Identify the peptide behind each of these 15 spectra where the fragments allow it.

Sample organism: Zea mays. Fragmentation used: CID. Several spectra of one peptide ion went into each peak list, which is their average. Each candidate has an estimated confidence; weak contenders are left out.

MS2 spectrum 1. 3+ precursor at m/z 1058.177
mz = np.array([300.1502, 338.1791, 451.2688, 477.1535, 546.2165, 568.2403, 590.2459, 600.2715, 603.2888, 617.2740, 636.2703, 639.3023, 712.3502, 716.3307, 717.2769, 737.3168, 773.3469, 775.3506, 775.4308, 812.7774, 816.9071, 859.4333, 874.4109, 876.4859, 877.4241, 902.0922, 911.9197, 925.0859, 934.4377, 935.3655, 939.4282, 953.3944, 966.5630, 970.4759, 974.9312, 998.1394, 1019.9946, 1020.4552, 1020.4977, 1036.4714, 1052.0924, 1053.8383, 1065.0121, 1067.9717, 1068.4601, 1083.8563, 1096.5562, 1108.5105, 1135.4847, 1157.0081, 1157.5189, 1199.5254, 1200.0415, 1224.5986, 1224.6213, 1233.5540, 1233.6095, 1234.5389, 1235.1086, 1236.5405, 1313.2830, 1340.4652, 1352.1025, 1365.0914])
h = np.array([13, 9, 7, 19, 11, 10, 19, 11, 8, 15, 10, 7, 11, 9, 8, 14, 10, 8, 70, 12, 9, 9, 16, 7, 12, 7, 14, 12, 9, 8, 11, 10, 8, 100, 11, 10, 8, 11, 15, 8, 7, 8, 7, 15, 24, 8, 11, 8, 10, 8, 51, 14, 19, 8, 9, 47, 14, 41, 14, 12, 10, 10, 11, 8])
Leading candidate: AHSDSYIC(+57.02)SLVPGASGFQAGQYTPGGLLYR
Confidence: strong, 90%
Lower-ranked matches: nothing close
Molecular formula: C141H210N38O44S; Matched intensity: 43%
Fragment ions:
y2 338.1791
y3 451.2688
b11(2+) 617.2740
y13(2+) 712.3502
b15(2+) 773.3469
y7 775.4308
y8 876.4859
b18(2+) 939.4282
y19(2+) 970.4759
b19(2+) 974.9312
y20(2+) 1019.9946
y20(2+)+i 1020.4977
b23(2+) 1199.5254
b23(2+)+i 1200.0415
y11 1224.6213
b11 1233.5540
b11+i 1234.5389

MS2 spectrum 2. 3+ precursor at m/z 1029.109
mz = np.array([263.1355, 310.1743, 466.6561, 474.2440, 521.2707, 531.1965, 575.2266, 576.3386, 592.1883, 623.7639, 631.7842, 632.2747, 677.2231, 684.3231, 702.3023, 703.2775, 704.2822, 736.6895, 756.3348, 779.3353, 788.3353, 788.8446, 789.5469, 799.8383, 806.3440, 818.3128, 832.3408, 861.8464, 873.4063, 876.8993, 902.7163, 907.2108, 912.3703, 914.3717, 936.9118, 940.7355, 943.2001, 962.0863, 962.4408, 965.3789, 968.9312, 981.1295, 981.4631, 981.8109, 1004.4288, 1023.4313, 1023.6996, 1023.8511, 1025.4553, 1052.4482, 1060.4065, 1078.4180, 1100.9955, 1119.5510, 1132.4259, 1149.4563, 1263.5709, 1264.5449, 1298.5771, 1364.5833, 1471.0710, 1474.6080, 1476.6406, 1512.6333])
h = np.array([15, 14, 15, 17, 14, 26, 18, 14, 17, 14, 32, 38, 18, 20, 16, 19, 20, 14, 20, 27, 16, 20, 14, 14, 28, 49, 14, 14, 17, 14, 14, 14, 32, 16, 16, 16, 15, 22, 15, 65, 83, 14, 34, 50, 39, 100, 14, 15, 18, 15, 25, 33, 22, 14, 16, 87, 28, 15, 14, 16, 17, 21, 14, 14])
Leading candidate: ANC(+57.02)PM(+15.99)SGGSSLAPLDTM(+15.99)TPTVFDN(+0.98)DYYK
Confidence: strong, 90%
Lower-ranked matches: nothing close
Molecular formula: C131H197N31O49S3; Matched intensity: 43%
Fragment ions:
y2 310.1743
y10(2+) 631.7842
b6 677.2231
y5 703.2775
y13(2+) 806.3440
y6 818.3128
y16-64(2+) 936.9118
b10 965.3789
y16(2+) 968.9312
y17(2+) 1004.4288
p-17(3+) 1023.4313
y18-17(2+) 1052.4482
b11-18 1060.4065
b11 1078.4180
b12-17 1132.4259
b12 1149.4563
b15 1474.6080

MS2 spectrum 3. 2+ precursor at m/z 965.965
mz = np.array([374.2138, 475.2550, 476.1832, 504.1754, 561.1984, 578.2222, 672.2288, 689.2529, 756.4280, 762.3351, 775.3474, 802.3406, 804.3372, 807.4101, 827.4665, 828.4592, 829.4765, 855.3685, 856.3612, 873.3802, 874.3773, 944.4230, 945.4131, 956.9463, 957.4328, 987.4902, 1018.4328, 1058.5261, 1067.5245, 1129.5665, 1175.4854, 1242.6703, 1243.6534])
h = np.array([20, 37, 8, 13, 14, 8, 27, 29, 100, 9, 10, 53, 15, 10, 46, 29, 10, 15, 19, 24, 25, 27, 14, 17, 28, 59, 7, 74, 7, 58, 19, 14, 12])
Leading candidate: ASC(+57.02)NAGQLAAC(+57.02)APAITAGAR
Confidence: very strong, 99%
Lower-ranked matches: nothing close
Molecular formula: C77H131N27O27S2; Matched intensity: 92%
Fragment ions:
y4 374.2138
y5 475.2550
a5 476.1832
b5 504.1754
b6 561.1984
b7-17 672.2288
b7 689.2529
y8 756.4280
b8 802.3406
y9 827.4665
y9+i 828.4592
y9+2i 829.4765
b9-18 855.3685
b9-17 856.3612
b9 873.3802
b9+i 874.3773
b10 944.4230
b10+i 945.4131
p-18(2+) 956.9463
p-17(2+) 957.4328
y10 987.4902
y11 1058.5261
y12 1129.5665
b12 1175.4854
y13 1242.6703
y13+i 1243.6534

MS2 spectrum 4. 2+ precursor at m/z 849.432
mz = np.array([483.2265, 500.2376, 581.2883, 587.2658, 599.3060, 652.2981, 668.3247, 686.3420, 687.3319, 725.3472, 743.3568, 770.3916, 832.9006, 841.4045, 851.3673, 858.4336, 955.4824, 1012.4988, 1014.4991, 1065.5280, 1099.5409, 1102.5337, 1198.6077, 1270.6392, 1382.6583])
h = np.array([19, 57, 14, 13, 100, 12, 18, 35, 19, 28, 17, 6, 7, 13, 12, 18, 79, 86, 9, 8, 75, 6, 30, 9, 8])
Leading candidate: ATQQAVSGPPGANATATR
Confidence: strong, 90%
Lower-ranked matches: nothing close
Molecular formula: C69H116N24O26; Matched intensity: 88%
Fragment ions:
b5-17 483.2265
b5 500.2376
b6-18 581.2883
b6 599.3060
b7-18 668.3247
b7 686.3420
y7-17 687.3319
b8-18 725.3472
b8 743.3568
y9-17 841.4045
y9 858.4336
y10 955.4824
y11 1012.4988
b12 1065.5280
y12 1099.5409
y13 1198.6077

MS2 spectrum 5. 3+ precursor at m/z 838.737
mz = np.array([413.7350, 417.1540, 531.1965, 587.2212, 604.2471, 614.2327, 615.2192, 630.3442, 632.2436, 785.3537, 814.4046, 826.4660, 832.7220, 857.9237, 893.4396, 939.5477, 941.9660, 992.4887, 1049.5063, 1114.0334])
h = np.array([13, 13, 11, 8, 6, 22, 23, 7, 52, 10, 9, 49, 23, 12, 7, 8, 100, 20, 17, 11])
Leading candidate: ASEENTPASGSGEASEALPVETKPR
Confidence: strong, 90%
Lower-ranked matches: nothing close
Molecular formula: C103H168N30O43; Matched intensity: 96%
Fragment ions:
y7(2+) 413.7350
b4 417.1540
b5 531.1965
a6 604.2471
b6-18 614.2327
b6-17 615.2192
y5 630.3442
b6 632.2436
y16(2+) 814.4046
y7 826.4660
p-18(3+) 832.7220
y17(2+) 857.9237
y18(2+) 893.4396
y8 939.5477
y19(2+) 941.9660
y20(2+) 992.4887
y21(2+) 1049.5063
y22(2+) 1114.0334

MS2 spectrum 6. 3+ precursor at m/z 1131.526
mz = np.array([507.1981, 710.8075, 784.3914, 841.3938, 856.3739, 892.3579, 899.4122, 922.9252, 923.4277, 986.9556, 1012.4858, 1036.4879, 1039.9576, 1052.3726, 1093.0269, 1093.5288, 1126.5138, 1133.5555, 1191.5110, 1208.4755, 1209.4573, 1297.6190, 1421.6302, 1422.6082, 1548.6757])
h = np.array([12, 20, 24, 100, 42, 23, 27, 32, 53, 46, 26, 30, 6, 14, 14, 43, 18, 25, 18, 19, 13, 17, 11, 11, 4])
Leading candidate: DLDYGGGDVC(+57.02)GVLVQYPGTEGEVLDYAEFVR
Confidence: strong, 90%
Lower-ranked matches: nothing close
Molecular formula: C150H222N36O52S; Matched intensity: 72%
Fragment ions:
b4 507.1981
y6 784.3914
y15(2+) 841.3938
b9 892.3579
y7 899.4122
y16(2+) 922.9252
y16(2+)+i 923.4277
y17(2+) 986.9556
y8 1012.4858
y18(2+) 1036.4879
b10 1052.3726
y19(2+) 1093.0269
y20-18(2+) 1133.5555
b12 1208.4755
y11 1297.6190
b15 1548.6757

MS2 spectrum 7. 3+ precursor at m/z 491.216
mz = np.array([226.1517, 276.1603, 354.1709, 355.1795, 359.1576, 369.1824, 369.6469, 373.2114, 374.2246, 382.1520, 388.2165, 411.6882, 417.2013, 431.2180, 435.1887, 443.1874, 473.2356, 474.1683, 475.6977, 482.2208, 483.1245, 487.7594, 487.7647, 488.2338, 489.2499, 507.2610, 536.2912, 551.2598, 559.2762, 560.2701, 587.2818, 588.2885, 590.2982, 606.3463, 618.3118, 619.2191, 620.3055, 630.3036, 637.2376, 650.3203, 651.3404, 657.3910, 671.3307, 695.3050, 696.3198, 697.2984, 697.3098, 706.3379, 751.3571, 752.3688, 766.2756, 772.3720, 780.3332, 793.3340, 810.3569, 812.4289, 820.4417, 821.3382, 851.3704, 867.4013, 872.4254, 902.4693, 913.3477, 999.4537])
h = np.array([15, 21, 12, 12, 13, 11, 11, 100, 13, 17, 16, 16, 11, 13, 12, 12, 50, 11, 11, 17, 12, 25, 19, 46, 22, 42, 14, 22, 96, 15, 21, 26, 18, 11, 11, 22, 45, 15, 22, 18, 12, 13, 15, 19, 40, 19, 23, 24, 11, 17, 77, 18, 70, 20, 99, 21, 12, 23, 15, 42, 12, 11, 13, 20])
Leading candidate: DDDKYEFADPTR
Confidence: very strong, 99%
Lower-ranked matches: nothing close
Molecular formula: C63H90N16O25; Matched intensity: 29%
Fragment ions:
y2 276.1603
y3 373.2114
b4 474.1683
y4 488.2338
y5 559.2762
y5+i 560.2701
b5-18 619.2191
b5 637.2376
y6 706.3379
b6 766.2756
b7 913.3477

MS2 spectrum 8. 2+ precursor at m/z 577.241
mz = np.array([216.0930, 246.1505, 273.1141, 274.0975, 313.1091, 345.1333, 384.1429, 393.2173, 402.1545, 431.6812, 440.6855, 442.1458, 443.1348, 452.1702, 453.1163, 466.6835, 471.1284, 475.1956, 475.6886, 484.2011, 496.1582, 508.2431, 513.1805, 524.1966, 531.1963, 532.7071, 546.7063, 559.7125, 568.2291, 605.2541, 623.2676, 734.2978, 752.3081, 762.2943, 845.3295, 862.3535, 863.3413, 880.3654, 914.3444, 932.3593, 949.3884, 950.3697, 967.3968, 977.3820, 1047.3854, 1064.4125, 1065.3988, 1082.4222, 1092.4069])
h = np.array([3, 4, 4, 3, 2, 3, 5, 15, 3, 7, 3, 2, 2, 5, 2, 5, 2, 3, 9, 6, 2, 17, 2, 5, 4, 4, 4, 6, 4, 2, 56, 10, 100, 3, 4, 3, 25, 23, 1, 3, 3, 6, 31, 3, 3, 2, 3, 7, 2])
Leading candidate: ADSQEDDFAR
Confidence: very strong, 99%
Lower-ranked matches: nothing close
Molecular formula: C46H68N14O21; Matched intensity: 86%
Fragment ions:
int SQ 216.0930
y2 246.1505
b3 274.0975
int SQE 345.1333
b4-18 384.1429
y3 393.2173
b4 402.1545
y7-18(2+) 431.6812
y7(2+) 440.6855
y8-18(2+) 475.1956
y8-17(2+) 475.6886
y8(2+) 484.2011
y4 508.2431
b5-18 513.1805
b5 531.1963
y9-18(2+) 532.7071
p-18(2+) 568.2291
y5-18 605.2541
y5 623.2676
y6-18 734.2978
y6 752.3081
y7-18 862.3535
y7-17 863.3413
y7 880.3654
y8-18 949.3884
y8-17 950.3697
y8 967.3968
y9-18 1064.4125
y9-17 1065.3988
y9 1082.4222

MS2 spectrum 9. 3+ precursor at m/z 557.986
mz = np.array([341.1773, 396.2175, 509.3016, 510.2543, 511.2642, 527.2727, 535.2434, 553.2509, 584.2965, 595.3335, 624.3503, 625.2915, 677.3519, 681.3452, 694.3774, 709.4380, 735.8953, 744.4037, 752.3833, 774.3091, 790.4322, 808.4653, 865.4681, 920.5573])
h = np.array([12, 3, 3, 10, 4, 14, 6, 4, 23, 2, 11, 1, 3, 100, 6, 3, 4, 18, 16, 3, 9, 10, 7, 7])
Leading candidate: ALPNIGQLLAPGPPADK
Confidence: very strong, 99%
Lower-ranked matches: nothing close
Molecular formula: C76H126N20O22; Matched intensity: 85%
Fragment ions:
y7(2+) 341.1773
b4 396.2175
b5 509.3016
y5-17 510.2543
y5-17+i 511.2642
y5 527.2727
int PGPPAD 535.2434
y6 584.2965
b7-17 677.3519
y7 681.3452
b7 694.3774
y15-17(2+) 735.8953
y15(2+) 744.4037
y8 752.3833
b8-17 790.4322
y9 865.4681

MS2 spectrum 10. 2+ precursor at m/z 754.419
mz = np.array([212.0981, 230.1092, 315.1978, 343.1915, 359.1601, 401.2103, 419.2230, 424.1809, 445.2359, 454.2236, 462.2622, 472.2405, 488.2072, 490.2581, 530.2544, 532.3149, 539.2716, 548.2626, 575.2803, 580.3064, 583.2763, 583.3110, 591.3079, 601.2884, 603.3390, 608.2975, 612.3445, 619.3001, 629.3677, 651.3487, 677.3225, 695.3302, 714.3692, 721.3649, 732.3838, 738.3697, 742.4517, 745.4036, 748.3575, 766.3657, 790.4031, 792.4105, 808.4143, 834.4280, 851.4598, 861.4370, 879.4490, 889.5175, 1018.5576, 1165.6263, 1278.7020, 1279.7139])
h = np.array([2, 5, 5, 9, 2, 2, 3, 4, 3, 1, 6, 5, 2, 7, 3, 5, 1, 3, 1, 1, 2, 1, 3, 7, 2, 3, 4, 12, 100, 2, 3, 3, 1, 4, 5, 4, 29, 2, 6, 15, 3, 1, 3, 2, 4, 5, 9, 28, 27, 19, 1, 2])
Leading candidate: ASALFEFLPPFIR
Confidence: very strong, 99%
Lower-ranked matches: nothing close
Molecular formula: C75H110N16O17; Matched intensity: 85%
Fragment ions:
b3-18 212.0981
b3 230.1092
a4 315.1978
b4 343.1915
int SALF 419.2230
int FEF 424.1809
a5 462.2622
b5 490.2581
y4 532.3149
y9(2+) 583.3110
a6 591.3079
b6-18 601.2884
y5-17 612.3445
b6 619.3001
y5 629.3677
a7 738.3697
y6 742.4517
p-18(2+) 745.4036
b7-18 748.3575
b7 766.3657
a8 851.4598
b8-18 861.4370
b8 879.4490
y7 889.5175
y8 1018.5576
y9 1165.6263
y10 1278.7020
y10+i 1279.7139

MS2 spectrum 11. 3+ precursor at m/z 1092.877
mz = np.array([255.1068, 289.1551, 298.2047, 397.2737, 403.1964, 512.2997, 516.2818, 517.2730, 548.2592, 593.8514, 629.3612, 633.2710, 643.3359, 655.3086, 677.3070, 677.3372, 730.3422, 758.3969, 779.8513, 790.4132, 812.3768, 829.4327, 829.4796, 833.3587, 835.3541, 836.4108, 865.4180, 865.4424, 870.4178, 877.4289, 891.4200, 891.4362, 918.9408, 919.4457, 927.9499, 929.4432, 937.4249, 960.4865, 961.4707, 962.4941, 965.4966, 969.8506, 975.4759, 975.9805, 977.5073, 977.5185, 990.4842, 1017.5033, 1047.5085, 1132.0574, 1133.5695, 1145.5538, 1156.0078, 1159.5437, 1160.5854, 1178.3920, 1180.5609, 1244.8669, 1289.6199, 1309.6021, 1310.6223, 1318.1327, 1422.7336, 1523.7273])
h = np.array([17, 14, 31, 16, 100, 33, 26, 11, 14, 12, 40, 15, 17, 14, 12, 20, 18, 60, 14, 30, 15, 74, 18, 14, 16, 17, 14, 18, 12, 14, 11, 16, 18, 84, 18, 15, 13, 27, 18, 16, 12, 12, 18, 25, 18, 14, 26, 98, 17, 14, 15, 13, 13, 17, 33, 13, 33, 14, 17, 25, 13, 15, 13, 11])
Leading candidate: AILVDMFEAGIETSYLTLEYGMAELINNR
Confidence: very strong, 99%
Lower-ranked matches: nothing close
Molecular formula: C146H230N34O47S2; Matched intensity: 60%; Protein's organism: Zea mays
Fragment ions:
y2 289.1551
b3 298.2047
b4 397.2737
y3 403.1964
b5 512.2997
y4 516.2818
y5 629.3612
b6 643.3359
y11(2+) 655.3086
y6 758.3969
b7 790.4132
y7 829.4327
y15-18(2+) 891.4362
b8 919.4457
y8 960.4865
a9 962.4941
b9 990.4842
y9 1017.5033
b10 1047.5085
b11 1160.5854
y10 1180.5609
b12 1289.6199
y11 1309.6021
y11+i 1310.6223
y13 1523.7273

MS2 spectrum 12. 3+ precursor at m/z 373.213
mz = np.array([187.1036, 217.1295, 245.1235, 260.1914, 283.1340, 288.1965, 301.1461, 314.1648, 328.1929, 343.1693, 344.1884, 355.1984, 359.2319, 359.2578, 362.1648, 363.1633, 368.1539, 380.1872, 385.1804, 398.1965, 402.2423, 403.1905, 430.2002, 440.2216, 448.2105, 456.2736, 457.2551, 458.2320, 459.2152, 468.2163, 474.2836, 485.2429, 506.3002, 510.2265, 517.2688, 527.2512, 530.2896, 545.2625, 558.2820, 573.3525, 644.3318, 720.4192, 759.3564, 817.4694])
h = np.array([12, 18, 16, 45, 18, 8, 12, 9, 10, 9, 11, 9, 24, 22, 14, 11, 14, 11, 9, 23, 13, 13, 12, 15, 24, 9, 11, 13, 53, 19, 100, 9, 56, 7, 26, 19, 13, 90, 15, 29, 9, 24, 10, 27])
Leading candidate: DGKPFVDVLK
Confidence: very strong, 99%
Lower-ranked matches: nothing close
Molecular formula: C52H84N12O15; Matched intensity: 67%; Protein's organism: Zea mays
Fragment ions:
int PF-28 217.1295
int PF 245.1235
y2 260.1914
b3-18 283.1340
b3 301.1461
int VDV 314.1648
int PFV 344.1884
y3 359.2578
int FVD 362.1648
b7(2+) 380.1872
b4 398.1965
y4-18 456.2736
y4-17 457.2551
int PFVD 459.2152
y4 474.2836
a5 517.2688
b5-18 527.2512
b5 545.2625
int PFVDV 558.2820
y5 573.3525
b6 644.3318
y6 720.4192
b7 759.3564
y7 817.4694

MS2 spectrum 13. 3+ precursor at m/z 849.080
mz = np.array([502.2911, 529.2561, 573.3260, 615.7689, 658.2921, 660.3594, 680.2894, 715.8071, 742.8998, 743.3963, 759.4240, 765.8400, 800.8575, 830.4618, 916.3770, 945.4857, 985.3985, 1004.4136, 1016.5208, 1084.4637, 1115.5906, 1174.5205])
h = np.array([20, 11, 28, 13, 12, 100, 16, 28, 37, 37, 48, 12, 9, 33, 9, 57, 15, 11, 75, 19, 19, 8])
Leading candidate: AGEVATEEESVAGEAVADAVSAVIDR
Confidence: strong, 90%
Lower-ranked matches: nothing close
Molecular formula: C105H173N29O44; Matched intensity: 72%
Fragment ions:
y4 502.2911
b6 529.2561
y5 573.3260
b7 658.2921
y6 660.3594
y7 759.4240
y8 830.4618
b9 916.3770
y9 945.4857
b10-18 985.3985
y10 1016.5208
b11-18 1084.4637
y11 1115.5906

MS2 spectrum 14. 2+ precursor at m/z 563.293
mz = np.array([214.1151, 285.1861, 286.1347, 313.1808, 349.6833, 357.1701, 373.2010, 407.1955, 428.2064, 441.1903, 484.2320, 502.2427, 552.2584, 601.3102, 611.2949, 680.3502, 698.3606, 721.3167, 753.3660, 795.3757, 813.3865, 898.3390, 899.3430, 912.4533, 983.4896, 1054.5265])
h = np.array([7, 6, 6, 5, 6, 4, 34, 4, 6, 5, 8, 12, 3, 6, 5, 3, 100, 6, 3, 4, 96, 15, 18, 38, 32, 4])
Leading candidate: AAAVDPVEPEK
Confidence: very strong, 99%
Lower-ranked matches: nothing close
Molecular formula: C49H80N12O18; Matched intensity: 90%
Fragment ions:
b3 214.1151
a4 285.1861
int AVD 286.1347
b4 313.1808
y6(2+) 349.6833
int AAVD 357.1701
y3 373.2010
y7(2+) 407.1955
b5 428.2064
int DPVE 441.1903
y4-18 484.2320
y4 502.2427
int PVEPE 552.2584
y5 601.3102
y6-18 680.3502
y6 698.3606
b8 753.3660
y7-18 795.3757
y7 813.3865
y8 912.4533
y9 983.4896
y10 1054.5265

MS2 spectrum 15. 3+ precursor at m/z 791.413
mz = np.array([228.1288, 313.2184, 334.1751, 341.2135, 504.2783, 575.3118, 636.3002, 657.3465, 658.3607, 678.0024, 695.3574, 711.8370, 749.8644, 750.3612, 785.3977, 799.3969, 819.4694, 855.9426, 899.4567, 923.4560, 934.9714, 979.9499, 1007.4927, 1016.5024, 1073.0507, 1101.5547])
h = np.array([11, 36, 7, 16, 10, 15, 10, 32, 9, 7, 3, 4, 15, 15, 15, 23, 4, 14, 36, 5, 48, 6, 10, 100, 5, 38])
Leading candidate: AVGLYASLVNIN(+0.98)AYHQPGVEAGK
Confidence: weak, 60%
Lower-ranked matches: AVGLYASLVN(+0.98)INAYHQPGVEAGK [very weak, 20%]; AVGLYASLVNINAYHQ(+0.98)PGVEAGK [very weak, 20%]
The site of the modification is ambiguous.
Fragment ions for the leading candidate:
b3 228.1288
a4 313.2184
int GLY 334.1751
b4 341.2135
b5 504.2783
b6 575.3118
y12(2+) 636.3002
y7 657.3465
y7+i 658.3607
y14(2+) 749.8644
y14(2+)+i 750.3612
y8 785.3977
y15(2+) 799.3969
y16(2+) 855.9426
y17(2+) 899.4567
y18(2+) 934.9714
y19-18(2+) 1007.4927
y19(2+) 1016.5024
y20(2+) 1073.0507
y21(2+) 1101.5547